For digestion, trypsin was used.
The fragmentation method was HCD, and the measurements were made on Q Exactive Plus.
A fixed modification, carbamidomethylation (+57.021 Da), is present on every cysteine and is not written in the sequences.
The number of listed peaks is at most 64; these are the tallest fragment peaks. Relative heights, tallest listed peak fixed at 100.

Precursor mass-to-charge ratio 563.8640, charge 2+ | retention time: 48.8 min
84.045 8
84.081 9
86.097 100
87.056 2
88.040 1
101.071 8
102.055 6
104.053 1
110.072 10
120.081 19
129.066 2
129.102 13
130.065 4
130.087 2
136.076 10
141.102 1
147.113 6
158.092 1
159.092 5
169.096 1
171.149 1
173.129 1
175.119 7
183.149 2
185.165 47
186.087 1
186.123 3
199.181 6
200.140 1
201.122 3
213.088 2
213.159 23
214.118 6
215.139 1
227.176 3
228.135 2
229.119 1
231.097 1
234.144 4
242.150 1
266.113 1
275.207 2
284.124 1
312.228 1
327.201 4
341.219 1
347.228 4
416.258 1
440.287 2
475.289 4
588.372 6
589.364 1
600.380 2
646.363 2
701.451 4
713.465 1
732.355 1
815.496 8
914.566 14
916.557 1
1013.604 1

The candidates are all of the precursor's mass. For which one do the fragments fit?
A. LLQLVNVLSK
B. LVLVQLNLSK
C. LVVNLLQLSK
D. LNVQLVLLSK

C (LVVNLLQLSK). In terms of matched b and y ions, the counts are 4 for A, 5 for B, 10 for C and 5 for D.

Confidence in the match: 0.99
Peak identities: 84.045 (immonium Q-NH3), 84.081 (immonium K-NH3), 86.097 (immonium L/I), 87.056 (immonium N), 101.071 (immonium Q), 129.102 (y1-H2O), 130.087 (y1-NH3), 147.113 (y1), 173.129 (internal LS-CO), 185.165 (a2), 186.123 (internal VN-CO), 199.181 (internal LL-CO), 200.140 (internal NL-CO), 201.122 (internal LS), 213.159 (b2), 214.118 (internal VN), 227.176 (internal LL), 228.135 (internal NL), 234.144 (y2), 242.150 (internal LQ), 312.228 (b3), 327.201 (internal VNL), 341.219 (internal NLL), 347.228 (y3), 440.287 (internal VNLL), 475.289 (y4), 588.372 (y5), 701.451 (y6), 815.496 (y7), 914.566 (y8)